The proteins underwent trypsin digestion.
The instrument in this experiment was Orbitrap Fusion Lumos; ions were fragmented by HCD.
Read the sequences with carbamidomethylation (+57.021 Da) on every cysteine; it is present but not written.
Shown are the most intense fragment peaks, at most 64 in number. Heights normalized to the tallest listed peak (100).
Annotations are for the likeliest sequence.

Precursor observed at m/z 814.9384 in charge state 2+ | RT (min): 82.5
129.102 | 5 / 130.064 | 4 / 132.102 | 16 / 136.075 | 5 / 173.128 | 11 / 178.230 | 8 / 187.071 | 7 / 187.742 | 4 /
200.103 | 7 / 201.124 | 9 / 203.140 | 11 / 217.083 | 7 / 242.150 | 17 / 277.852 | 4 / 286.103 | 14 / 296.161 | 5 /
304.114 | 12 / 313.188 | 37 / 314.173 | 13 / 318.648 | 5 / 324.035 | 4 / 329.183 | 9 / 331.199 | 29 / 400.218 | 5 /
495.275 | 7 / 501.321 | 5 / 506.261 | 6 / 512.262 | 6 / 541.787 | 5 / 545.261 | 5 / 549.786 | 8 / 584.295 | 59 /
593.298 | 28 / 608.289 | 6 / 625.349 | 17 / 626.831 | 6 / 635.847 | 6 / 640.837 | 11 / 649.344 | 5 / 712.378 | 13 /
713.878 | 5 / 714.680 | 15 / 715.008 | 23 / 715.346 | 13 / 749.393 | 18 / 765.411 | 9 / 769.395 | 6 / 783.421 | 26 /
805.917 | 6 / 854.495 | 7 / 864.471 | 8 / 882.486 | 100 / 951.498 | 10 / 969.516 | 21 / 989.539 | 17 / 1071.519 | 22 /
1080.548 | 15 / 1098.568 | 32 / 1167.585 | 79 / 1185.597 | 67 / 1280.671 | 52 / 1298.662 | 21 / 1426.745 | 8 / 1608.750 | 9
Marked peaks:
- y1 +L, 132.102
- y2 +A, 203.140
- y3 +Q, 331.199
- b4, 512.262
- b5 +L, 625.349
- b6 +S, 712.378
- b7 +A, 783.421
- b8 +V, 882.486
- b9 +S, 969.516
- b10 +E, 1098.568
- b10++, 549.786
- b11 +S, 1185.597
- b11++, 593.298
- b12 +I, 1298.662
- b13 +Q, 1426.745
- b13++, 713.878
- b14++ +A, 749.393
- y3-H2O, 313.188
- y3-NH3, 314.173
- b7-H2O, 765.411
- b8-H2O, 864.471
- b9-H2O, 951.498
- b10-H2O, 1080.548
- b11-H2O, 1167.585
- b11-H2O++, 584.295
- b12-H2O, 1280.671
- b12-H2O++, 640.837
- a8, 854.495
- parent-H2O++, 805.917
- internal LS-CO, 173.128
- internal QA, 200.103
- internal LS, 201.124
- internal SE, 217.083
- internal IQ, 242.150
- internal SES-H2O, 286.103
- internal SES, 304.114
- internal SIQ, 329.183
- internal SIQA, 400.218
Candidate sequences:
1. LFNHLSAVSESIQAL [high]
Mods: none
Formula: C73H117N19O23
Theoretical neutral mass: 1627.8570 Da
Intensity explained: 80%
Bond coverage: 11 of 14
Measured neutral mass: 1627.862 Da
Specificity: one end was not made by the enzyme
Order not shown by the fragments: L1-H4